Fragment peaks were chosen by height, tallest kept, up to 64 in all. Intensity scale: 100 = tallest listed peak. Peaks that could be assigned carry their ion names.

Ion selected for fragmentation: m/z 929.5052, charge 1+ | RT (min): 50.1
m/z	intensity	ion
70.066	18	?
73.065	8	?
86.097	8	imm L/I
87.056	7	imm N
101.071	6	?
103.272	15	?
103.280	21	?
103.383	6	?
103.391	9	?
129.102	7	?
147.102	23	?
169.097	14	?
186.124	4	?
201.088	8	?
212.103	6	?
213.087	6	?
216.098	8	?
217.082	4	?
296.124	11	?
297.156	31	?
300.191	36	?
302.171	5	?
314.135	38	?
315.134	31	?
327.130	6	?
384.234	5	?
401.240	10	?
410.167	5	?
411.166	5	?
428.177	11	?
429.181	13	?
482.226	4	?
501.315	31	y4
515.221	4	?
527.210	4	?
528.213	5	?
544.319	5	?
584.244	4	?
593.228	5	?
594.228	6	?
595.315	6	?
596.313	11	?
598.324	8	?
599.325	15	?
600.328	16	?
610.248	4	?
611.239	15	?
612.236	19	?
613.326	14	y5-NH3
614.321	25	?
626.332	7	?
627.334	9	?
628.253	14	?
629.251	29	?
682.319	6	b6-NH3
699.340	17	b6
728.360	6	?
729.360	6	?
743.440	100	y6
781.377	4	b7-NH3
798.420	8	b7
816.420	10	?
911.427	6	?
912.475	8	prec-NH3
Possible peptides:
1. ADIENRVL (0.95)
Modified residues: none
Formula: C39H68N12O14
Precursor error: +0.1 ppm
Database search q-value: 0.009
Protein match: Tyrosine-protein phosphatase non-receptor type 6 (PTPN6, P29350)
Position in protein: 221-228
Organism: Homo sapiens
Precursor neutral mass: 928.498 Da
Order taken from the database: A1-D2, I3-E4, N5-R6

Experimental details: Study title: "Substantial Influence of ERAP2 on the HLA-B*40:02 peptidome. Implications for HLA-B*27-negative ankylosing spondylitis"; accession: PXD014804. Material from Homo sapiens was analysed. Experimental condition: strain: HMy2.C1R transfected with HLA-B*40:02; material: B lymphoblastoid cells; extract: HLA class I-bound peptides (W6/32 immunoaffinity, acid elution). Sample preparation did not include digestion with a protease. The mass spectrometer used was Q Exactive, with HCD as the fragmentation method.